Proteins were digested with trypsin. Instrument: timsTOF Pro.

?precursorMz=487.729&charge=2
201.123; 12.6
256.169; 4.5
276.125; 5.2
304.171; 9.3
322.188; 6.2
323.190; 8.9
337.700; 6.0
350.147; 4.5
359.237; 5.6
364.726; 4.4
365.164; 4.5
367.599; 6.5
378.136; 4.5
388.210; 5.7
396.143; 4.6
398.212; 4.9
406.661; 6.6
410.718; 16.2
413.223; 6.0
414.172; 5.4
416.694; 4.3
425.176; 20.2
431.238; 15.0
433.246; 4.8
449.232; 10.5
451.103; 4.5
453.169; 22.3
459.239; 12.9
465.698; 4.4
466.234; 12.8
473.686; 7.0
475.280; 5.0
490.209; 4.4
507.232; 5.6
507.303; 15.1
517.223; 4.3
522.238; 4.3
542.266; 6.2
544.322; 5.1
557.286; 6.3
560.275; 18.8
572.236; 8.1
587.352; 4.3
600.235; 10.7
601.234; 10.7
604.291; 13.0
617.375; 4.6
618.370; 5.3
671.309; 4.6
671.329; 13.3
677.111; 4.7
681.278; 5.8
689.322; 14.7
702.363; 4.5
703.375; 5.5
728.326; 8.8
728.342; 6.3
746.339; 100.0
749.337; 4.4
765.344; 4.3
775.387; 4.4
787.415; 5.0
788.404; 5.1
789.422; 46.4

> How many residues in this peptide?
Its length is 8 residues.

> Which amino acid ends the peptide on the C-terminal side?
K, that is, lysine.

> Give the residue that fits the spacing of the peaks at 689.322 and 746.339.
The residue mass of glycine (G) is 57.021, which matches the gap of 57.017.

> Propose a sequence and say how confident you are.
{"DLGEEHFK": "99%"}

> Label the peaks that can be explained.
y6 746.339, int(GEEH) 453.169, y4 560.275, y3 431.238, y5 689.322, a2 201.123, y6-H2O 728.342, y4-H2O 542.266, y3-H2O 413.223, b6 681.278, int(EHF) 414.172, y5-H2O 671.309, y6-NH3++ 365.164

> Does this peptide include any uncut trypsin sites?
No missed sites.

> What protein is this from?
Albumin (ALB, P02769), residues 37 to 44.